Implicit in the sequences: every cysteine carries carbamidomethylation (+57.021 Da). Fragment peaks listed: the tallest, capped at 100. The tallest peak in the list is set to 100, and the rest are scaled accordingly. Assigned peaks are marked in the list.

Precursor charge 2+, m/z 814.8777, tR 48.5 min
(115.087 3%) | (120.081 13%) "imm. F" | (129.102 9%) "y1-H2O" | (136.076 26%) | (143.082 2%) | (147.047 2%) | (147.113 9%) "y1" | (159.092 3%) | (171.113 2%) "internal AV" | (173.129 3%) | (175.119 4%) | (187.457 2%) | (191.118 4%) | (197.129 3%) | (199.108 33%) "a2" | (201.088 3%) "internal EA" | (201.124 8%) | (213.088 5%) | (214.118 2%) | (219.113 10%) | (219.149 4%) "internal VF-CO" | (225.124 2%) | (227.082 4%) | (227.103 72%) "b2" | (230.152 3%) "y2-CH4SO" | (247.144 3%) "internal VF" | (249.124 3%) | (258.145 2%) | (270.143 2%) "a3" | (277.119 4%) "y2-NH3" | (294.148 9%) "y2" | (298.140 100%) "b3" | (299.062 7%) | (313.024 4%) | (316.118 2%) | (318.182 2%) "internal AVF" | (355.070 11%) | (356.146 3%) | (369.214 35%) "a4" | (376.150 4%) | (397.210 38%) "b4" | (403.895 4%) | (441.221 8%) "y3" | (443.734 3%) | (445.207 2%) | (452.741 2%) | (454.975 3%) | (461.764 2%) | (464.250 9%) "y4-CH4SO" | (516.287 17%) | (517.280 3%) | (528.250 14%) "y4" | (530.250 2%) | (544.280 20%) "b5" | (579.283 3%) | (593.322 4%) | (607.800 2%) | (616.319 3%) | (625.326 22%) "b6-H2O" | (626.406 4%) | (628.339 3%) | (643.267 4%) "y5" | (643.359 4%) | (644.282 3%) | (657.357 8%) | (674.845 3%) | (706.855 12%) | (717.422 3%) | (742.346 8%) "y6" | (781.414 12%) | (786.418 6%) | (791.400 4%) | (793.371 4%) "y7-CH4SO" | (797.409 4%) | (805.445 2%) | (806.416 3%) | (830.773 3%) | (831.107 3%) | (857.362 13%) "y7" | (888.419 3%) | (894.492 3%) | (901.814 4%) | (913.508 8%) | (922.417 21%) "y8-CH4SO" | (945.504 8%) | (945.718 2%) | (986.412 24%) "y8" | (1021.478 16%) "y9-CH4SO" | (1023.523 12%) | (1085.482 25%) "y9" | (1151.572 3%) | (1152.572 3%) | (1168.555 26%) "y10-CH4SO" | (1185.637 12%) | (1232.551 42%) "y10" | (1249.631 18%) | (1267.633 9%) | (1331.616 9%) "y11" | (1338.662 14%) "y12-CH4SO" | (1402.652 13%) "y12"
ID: PEAVFVEDVDSFM[+15.9949]K 99%
PTMs: oxidation on M13 | Elemental formula: C73H109N15O25S | Theoretical neutral mass: 1627.7440 Da | Intensity explained: 66% | Organism: Homo sapiens | Precursor neutral mass: 1627.741 Da | Residues the ladder does not order: P1-E2

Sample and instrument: Source species: Homo sapiens. The technique used to fragment the peptides was HCD.